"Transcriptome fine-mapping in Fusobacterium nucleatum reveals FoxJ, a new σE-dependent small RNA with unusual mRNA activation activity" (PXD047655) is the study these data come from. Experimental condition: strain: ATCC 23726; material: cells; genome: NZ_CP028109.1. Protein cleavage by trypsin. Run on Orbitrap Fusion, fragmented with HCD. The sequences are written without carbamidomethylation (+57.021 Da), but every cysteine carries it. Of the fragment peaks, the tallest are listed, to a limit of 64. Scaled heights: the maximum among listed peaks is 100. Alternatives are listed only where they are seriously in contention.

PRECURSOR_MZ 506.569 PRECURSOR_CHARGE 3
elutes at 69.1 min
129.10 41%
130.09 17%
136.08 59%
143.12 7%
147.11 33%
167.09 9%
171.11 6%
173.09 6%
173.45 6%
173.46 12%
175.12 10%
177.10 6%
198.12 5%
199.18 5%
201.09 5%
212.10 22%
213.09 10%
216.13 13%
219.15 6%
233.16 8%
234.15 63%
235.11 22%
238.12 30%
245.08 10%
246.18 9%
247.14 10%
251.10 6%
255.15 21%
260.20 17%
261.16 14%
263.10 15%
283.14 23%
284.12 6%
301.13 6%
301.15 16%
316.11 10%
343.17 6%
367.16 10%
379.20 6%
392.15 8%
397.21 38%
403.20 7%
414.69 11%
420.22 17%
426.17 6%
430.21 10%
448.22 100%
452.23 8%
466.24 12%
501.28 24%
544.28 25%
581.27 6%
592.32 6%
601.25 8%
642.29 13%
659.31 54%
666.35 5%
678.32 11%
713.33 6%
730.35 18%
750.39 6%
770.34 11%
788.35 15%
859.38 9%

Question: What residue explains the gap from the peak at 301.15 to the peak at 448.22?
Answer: Taking the difference yields 147.07, in agreement with phenylalanine (F), residue mass 147.07.

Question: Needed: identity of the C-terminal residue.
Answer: Lysine [K].

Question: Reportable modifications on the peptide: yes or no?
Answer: Negative.

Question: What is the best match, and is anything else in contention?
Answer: KGDFPNAEDFYSK 99%

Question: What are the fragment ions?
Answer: 448.22 = b4, 234.15 = y2, 136.08 = imm(Y), 129.10 = y1-H2O, 397.21 = y3, 147.11 = y1, 544.28 = y4, 283.14 = b3-H2O, 212.10 = int(PN), 235.11 = int(DF-CO), 730.35 = b7, 420.22 = a4, 130.09 = y1-NH3, 301.15 = b3, 263.10 = int(DF), 788.35 = y6, 216.13 = y2-H2O, 642.29 = b6-NH3, 770.34 = y6-H2O, 430.21 = int(FPNA), 245.08 = int(ED), 316.11 = int(AED), 392.15 = int(EDF), 251.10 = int(YS), 284.12 = b3-NH3, 426.17 = int(DFY), 173.09 = int(AE-CO), 713.33 = b7-NH3, 201.09 = int(AE)

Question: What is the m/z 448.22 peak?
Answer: The peak at m/z 448.22 comes from b4, that is, the first 4 residues (KGDF), charge 1+.

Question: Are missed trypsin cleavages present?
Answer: 1 missed, following K1.